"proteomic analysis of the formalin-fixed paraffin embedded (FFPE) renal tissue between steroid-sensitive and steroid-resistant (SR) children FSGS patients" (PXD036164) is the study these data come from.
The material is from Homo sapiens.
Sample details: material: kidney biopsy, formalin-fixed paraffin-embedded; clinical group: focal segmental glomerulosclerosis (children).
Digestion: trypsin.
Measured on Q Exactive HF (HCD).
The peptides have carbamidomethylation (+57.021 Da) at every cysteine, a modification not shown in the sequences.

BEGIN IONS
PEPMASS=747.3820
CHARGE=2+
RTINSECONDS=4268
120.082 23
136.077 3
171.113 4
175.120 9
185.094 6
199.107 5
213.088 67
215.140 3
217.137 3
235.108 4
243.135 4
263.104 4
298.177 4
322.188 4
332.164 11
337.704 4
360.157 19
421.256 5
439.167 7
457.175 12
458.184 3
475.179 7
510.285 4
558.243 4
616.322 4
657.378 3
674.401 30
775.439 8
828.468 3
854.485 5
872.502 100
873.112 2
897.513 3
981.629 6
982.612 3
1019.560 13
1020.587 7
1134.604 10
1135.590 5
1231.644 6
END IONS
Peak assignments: y1 (175.120), y2 (322.188), y3 (421.256), y6 (674.401), y6²⁺ (337.704), y7 (775.439), y8 (872.502), y9 (1019.560), y9²⁺ (510.285), y10 (1134.604), y11 (1231.644), y11²⁺ (616.322), b2 (263.104), b3 (360.157), b4 (475.179), y6-NH3 (657.378), y8-H2O (854.485), b4-H2O (457.175), a2 (235.108), a3 (332.164), int. PT-CO (171.113), int. PD-CO (185.094), int. PT (199.107), int. PD (213.088), F immonium (120.082)
Peptide matches:
  [Formyl]-SFPDFPTPGVVFR: more likely than not
  S[Formyl]FPDFPTPGVVFR: less likely
Protein: Adenine phosphoribosyltransferase (APRT, P07741); Position in protein: 15-27; Protein's organism: Homo sapiens